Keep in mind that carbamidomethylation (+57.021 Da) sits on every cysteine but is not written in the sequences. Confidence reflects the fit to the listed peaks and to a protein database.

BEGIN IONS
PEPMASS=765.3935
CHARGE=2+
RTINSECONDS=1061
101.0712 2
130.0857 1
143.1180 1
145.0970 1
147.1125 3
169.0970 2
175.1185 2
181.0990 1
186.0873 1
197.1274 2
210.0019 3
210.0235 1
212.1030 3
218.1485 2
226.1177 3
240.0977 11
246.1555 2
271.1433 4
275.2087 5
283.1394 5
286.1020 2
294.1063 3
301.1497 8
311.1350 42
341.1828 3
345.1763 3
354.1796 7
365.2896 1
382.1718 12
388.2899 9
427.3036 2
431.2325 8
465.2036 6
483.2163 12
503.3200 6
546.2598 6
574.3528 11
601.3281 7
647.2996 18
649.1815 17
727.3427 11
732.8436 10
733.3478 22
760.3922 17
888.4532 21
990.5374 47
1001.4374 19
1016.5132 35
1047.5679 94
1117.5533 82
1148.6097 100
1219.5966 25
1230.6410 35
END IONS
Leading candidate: [Gln->pyro-Glu]-QQAATGSESLADLKK (99%)
Chemical formula: C64H108N18O25; Calculated mass: 1528.7733 Da; Intensity explained: 51%; Bonds covered: 10 of 14; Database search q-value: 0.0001; Protein match: LsmAD domain-containing protein (CHLRE_01g063997v5, A0A2K3E8H7); Residues: 489-503; Species: Chlamydomonas reinhardtii; Residues the ladder does not order: Q1-Q2, S7-L10
What each peak is:
m/z 147.1125: y1
m/z 275.2087: y2
m/z 388.2899: y3
m/z 503.3200: y4
m/z 574.3528: y5
m/z 990.5374: y9
m/z 1047.5679: y10
m/z 1148.6097: y11
m/z 240.0977: b2
m/z 311.1350: b3
m/z 382.1718: b4
m/z 483.2163: b5
m/z 130.0857: y1-NH3
m/z 601.3281: y12-H2O^2+
m/z 294.1063: b3-NH3
m/z 465.2036: b5-H2O
m/z 212.1030: a2
m/z 283.1394: a3
m/z 354.1796: a4
m/z 101.0712: Q immonium
Likely interfering peptide: TAQLTQQLTDANAR/2 at m/z 765.90, with y1 175.1185, y2 246.1555, b3 301.1497, y4 431.2325, y5 546.2598, y7 760.3922, y8 888.4532, y9 1016.5132, y10 1117.5533, y11 1230.6410

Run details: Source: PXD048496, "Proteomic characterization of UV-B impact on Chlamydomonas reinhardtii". The sample material stems from Chlamydomonas reinhardtii. The peptides result from digestion with trypsin. Recorded on Q Exactive HF.